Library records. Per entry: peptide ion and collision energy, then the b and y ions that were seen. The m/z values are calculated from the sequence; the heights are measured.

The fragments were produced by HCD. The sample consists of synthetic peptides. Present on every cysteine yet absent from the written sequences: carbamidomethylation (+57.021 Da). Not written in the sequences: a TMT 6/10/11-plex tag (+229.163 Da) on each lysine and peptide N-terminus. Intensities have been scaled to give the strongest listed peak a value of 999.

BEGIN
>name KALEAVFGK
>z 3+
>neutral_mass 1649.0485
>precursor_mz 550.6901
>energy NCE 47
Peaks
450.800|999 b4 2+
433.297|549 y2
580.366|450 y3
486.318|390 b5 2+
329.736|310 b2 2+
386.278|300 b3 2+
294.218|210 b1 2+
587.428|190 b1
376.276|180 y1
900.592|180 b4
679.434|120 y4
658.465|100 b2
971.629|100 b5
750.471|90 y5
771.549|70 b3
535.852|60 b6 2+
879.514|40 y6
1063.635|30 y8
1070.697|30 b6
992.598|20 y7
END

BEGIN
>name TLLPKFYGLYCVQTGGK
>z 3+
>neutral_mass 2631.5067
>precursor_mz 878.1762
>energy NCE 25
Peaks
828.002|999 b10 2+
1038.571|799 y14 2+
957.552|769 b12 2+
1021.581|699 b13 2+
908.018|549 b11 2+
591.366|509 y4
746.471|470 b9 2+
1072.105|470 b14 2+
719.425|450 y5
557.386|380 b3
661.418|360 b7 2+
490.319|350 y3
376.276|340 y1
978.524|300 y7
818.493|250 y6
1141.587|230 y8
1151.655|230 y16 2+
579.886|190 b6 2+
689.929|150 b8 2+
331.218|140 b1
433.297|130 y2
1100.616|120 b15 2+
1311.693|110 y10
444.302|100 b2
END

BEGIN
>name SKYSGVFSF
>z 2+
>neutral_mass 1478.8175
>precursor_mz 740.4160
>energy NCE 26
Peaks
614.361|999 b7 2+
657.877|849 b8 2+
540.826|619 b6 2+
1080.645|150 b6
253.118|70 y2
491.292|70 b5 2+
1227.714|70 b7
462.781|50 b4 2+
400.187|40 y3
981.577|40 b5
924.555|30 b4
166.086|20 y1
317.202|20 b1
674.460|20 b2
837.523|20 b3
1163.630|20 y8
END

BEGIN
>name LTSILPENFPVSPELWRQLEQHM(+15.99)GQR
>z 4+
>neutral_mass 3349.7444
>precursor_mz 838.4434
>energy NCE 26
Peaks
1054.029|999 y17 2+
757.502|679 b5
865.424|270 y21 3+
703.022|240 y17 3+
644.418|180 b4
955.968|130 y15 2+
1244.709|130 b9
912.452|120 y14 2+
1097.640|120 b8
1297.632|100 y21 2+
1005.502|90 y16 2+
1184.584|90 y19 2+
1127.563|80 y18 2+
1298.638|80 y10
983.597|70 b7
752.044|40 y18 3+
1249.106|30 y20 2+
531.334|20 b3
637.648|10 y15 3+
903.118|10 y22 3+
END

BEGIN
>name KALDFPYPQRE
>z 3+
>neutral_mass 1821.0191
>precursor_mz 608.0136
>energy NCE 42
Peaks
443.792|999 b4 2+
517.326|260 b5 2+
936.457|220 y7
529.273|160 y4
789.389|140 y6
329.736|110 b2 2+
565.852|90 b6 2+
294.218|80 b1 2+
386.278|80 b3 2+
886.576|80 b4
692.336|50 y5
587.428|40 b1
647.384|40 b7 2+
304.162|30 y2
658.465|20 b2
1051.484|20 y8
1235.605|20 y10
148.060|10 y1
432.220|10 y3
1033.645|10 b5
1164.568|10 y9
END

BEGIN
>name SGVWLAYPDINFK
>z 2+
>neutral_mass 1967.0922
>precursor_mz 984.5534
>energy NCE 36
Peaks
962.551|999 y6
843.493|889 b6
473.292|829 b3
659.371|819 b4
772.456|779 b5
750.471|490 y4
1006.556|400 b7
376.276|350 y1
374.224|330 b2
637.387|320 y3
1125.614|310 y7
523.344|300 y2
1196.651|280 y8
1218.636|150 b9
317.202|140 b1
1309.735|120 y9
865.498|80 y5
1495.815|80 y10
1331.720|20 b10
1445.763|20 b11
481.779|10 y6 2+
1592.831|10 b12
1594.883|10 y11
1651.905|10 y12
END

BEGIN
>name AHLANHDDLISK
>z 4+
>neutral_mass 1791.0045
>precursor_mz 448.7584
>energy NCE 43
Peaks
463.308|999 y2
438.266|579 b2
552.275|260 b8 2+
301.207|250 b1
376.276|250 y1
736.430|230 b5
551.350|210 b3
494.762|170 b7 2+
622.387|170 b4
368.519|100 b8 3+
368.719|100 b5 2+
576.392|100 y3
219.637|90 b2 2+
437.248|80 b6 2+
311.697|70 b4 2+
276.179|60 b3 2+
330.177|50 b7 3+
291.835|30 b6 3+
689.476|10 y4
END